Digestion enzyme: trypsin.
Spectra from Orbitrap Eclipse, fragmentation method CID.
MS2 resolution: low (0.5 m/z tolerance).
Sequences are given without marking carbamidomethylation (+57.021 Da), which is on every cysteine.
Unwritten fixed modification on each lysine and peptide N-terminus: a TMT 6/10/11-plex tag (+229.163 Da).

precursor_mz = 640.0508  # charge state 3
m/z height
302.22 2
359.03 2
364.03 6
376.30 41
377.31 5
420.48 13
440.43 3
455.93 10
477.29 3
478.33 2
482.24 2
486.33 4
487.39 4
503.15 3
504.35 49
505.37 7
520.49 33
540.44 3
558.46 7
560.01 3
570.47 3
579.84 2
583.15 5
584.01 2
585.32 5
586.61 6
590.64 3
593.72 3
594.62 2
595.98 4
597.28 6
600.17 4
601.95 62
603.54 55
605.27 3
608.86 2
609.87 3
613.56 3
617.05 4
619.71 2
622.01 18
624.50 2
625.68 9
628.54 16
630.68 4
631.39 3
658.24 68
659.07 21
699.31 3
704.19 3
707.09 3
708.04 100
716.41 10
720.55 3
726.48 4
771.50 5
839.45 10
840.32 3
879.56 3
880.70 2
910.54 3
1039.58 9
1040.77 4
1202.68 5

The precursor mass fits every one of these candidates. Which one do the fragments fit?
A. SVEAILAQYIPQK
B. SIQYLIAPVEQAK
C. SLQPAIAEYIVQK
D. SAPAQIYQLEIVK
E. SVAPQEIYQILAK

Answer: C (SLQPAIAEYIVQK).

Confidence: very high
Matched peaks:
y1	376.30
y1 13C	377.31
b6(2+)	420.48
b7(2+)	455.93
y2-H2O	486.33
y2	504.35
y2 13C	505.37
b8(2+)	520.49
b3	558.46
b9(2+)	601.95
y3	603.54
b10(2+)	658.24
b11(2+)	708.04
y4	716.41
b5	726.48
b6	839.45
b6 13C	840.32
y5	879.56
b7	910.54
b8	1039.58
b8 13C	1040.77
b9	1202.68